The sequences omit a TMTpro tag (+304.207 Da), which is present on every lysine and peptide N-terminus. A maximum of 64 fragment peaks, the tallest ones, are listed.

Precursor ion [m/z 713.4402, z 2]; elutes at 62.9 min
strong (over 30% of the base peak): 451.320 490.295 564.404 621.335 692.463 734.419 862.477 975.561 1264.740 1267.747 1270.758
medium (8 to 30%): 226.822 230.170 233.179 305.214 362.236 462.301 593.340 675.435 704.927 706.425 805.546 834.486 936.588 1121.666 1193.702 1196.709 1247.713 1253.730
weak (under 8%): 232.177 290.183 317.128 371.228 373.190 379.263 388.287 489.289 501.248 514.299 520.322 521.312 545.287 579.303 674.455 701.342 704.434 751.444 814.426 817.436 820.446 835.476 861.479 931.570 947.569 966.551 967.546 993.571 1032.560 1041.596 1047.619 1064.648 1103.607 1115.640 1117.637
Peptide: GQMIQLK (confidence 0.99)
Modified residues: only the fixed ones
Monoisotopic mass: 1424.8671 Da
Share of listed intensity explained: 59%
Bonds covered: 6 of 6
Source protein: ABC-type Dipeptide transport protein, periplasmic (dppA, Q6MQU9)
Ions assigned:
  451.32 y1
  564.40 y2
  692.46 y3
  805.55 y4
  936.59 y5
  1064.65 y6
  362.24 b1
  490.30 b2
  621.34 b3
  734.42 b4
  862.48 b5
  975.56 b6
  674.46 y3-H2O
  675.44 y3-NH3
  1047.62 y6-NH3
  462.30 a2
  593.34 a3
  706.43 a4
  834.49 a5
  947.57 a6
  704.43 parent-H2O++
  704.93 parent-NH3++
  373.19 internal QMI
  501.25 internal QMIQ
  305.21 whole tag

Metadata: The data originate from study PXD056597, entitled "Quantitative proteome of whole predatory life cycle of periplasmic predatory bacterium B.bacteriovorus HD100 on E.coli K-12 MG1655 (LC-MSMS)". Source species: Bdellovibrio bacteriovorus HD100. For digestion, trypsin was used. Instrument: Orbitrap Fusion Lumos.